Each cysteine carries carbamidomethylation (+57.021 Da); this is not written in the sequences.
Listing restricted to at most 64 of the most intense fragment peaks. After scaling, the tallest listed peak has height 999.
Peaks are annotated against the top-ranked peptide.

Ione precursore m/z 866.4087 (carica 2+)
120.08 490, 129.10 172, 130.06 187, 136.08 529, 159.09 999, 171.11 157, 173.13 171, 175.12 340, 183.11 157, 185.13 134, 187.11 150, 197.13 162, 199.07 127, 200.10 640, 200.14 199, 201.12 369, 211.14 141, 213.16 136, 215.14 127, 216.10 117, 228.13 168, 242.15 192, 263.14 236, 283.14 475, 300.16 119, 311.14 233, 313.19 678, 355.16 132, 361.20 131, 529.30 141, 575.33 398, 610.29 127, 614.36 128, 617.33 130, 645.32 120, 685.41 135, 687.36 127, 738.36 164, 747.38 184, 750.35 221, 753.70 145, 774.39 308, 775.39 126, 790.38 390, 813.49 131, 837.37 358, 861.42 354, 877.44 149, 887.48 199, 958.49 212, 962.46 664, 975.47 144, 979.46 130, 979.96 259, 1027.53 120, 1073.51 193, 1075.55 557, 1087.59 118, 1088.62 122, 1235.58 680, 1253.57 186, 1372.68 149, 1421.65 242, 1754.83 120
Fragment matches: 175.12 -> y1 | 361.20 -> y2 | 575.33 -> y4 | 747.38 -> y6 | 861.42 -> y7 | 962.46 -> y8 | 1075.55 -> y9 | 1235.58 -> y10 | 1421.65 -> y11 | 311.14 -> b2 | 283.14 -> a2 | 120.08 -> Imm-F | 136.08 -> Imm-Y | 159.09 -> Imm-W
Interpretation: FYWCLTNGDTLWR
Estimated probability: 90%
Close rivals: none
Monoisotopic mass: 1730.7875 Da
Precursor error: +8.8 ppm
Termini: one end was not made by the enzyme

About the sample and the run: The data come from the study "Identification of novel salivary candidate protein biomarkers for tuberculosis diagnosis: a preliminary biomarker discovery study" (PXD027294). The biological source of the sample is Homo sapiens. Salivary proteins methanol/chloroform precipitated, FASP trypsin digestion, C18 desalting; nanoLC C18 (60 min 6-40% acetonitrile gradient) on Q Exactive Orbitrap, top-10 data-dependent acquisition, positive mode. Experimental condition: material: saliva. The proteins underwent trypsin digestion. Tandem mass spectra were obtained on Q Exactive by means of HCD fragmentation.